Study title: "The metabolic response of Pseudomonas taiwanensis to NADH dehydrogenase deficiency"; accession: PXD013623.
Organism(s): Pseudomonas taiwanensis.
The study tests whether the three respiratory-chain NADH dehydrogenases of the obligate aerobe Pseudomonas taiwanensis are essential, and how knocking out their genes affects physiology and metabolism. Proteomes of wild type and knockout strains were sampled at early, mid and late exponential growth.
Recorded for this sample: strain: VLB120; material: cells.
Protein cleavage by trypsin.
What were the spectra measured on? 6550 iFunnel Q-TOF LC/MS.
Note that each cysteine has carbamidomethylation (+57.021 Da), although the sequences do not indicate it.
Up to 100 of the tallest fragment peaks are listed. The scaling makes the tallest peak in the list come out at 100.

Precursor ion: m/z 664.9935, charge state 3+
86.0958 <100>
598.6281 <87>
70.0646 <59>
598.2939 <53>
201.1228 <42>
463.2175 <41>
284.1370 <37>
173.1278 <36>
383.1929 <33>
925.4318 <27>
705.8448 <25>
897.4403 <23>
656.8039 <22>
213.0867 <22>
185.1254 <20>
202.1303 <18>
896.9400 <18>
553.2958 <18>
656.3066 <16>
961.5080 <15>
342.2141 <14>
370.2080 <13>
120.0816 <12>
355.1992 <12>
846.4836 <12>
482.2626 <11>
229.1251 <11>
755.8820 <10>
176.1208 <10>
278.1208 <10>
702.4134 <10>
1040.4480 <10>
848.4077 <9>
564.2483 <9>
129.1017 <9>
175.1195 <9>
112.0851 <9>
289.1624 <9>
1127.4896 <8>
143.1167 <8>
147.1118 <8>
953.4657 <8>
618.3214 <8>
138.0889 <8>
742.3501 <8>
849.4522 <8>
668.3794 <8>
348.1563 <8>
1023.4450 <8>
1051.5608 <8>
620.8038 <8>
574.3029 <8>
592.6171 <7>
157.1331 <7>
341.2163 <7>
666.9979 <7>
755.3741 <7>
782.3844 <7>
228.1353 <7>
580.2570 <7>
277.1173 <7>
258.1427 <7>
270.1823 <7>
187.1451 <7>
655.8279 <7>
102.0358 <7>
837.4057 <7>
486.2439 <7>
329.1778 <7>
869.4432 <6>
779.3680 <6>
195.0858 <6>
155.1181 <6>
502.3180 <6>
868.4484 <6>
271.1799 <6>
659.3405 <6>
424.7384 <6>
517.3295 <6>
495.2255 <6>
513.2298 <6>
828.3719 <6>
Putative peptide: LSPDAVVAISDPSWENHR (firm)
Modified residues: none | Formula: C87H133N25O29 | Calculated monoisotopic mass: 1991.9701 Da | Error: -5.7 ppm | Intensity explained: 59% | Backbone bonds with an ion: 10 of 17 | Taxon: Pseudomonas taiwanensis | Precursor neutral mass: 1991.959 Da | Order not shown by the fragments: L1-S2, D4-A5, A8-I9, S13-H17
Ions assigned: 86.0958 immonium L/I | 598.6281 y16^3+ M+1 | 70.0646 immonium P | 598.2939 y16^3+ | 201.1228 b2 | 463.2175 y7^2+ | 173.1278 a2 | 383.1929 PDAV internal | 925.4318 y7 | 705.8448 y12^2+ | 897.4403 y16^2+ M+1 | 656.8039 y11^2+ M+1 | 896.9400 y16^2+ | 553.2958 PDAVVA internal | 656.3066 y11^2+ | 482.2626 PDAVV internal | 755.8820 y13^2+ M+1 | 1040.4480 y8 | 848.4077 y15^2+ | 564.2483 y9^2+ | 175.1195 y1 | 1127.4896 y9 | 1023.4450 y8-17 | 341.2163 AVVA internal | 755.3741 y13^2+ | 782.3844 y14-17^2+ | 270.1823 a3 | 828.3719 y6